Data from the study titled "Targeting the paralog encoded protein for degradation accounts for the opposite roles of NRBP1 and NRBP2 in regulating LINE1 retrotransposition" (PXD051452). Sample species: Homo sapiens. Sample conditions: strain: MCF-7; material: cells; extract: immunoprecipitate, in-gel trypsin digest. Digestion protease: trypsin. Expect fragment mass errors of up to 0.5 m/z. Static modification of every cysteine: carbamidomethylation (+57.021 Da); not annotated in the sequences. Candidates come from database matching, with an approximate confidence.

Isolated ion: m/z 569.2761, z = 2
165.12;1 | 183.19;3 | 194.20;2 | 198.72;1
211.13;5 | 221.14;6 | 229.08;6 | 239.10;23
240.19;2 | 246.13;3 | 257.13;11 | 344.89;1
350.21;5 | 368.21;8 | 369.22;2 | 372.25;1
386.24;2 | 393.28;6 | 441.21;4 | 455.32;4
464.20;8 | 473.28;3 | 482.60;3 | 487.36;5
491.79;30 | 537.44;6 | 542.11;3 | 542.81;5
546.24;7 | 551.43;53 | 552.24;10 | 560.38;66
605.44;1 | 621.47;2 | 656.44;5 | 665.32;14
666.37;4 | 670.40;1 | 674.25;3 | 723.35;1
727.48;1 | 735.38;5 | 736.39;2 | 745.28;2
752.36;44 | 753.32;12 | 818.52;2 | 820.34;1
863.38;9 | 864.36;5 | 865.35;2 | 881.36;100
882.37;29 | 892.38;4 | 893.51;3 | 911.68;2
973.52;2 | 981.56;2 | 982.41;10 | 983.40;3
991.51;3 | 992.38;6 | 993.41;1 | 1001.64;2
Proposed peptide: (ac)-LTESNSAM(ox)VK (fair, 70%)
Annotated peaks:
ion	m/z
y2 +VK	246.13
y3 +M(ox)	393.28
y4 +A	464.20
y5 +S	551.43
y6 +N	665.32
y7 +S	752.36
y8 +E	881.36
y8²⁺	441.21
y9 +T	982.41
y9²⁺	491.79
b2 +(ac)-LT	257.13
b4 +ES	473.28
b6 +NS	674.25
b7 +A	745.28
b8 +M(ox)	892.38
b9 +V	991.51
y7-NH3	735.38
y8-H2O	863.38
b2-H2O	239.10
b3-H2O	368.21
b4-H2O	455.32
p-H2O²⁺	560.38
b3-H2O+i	369.22
y5+i	552.24
y6+i	666.37
y7-NH3+i	736.39
y7+i	753.32
y8+i	882.37
b8+i	893.51
y9+i	983.40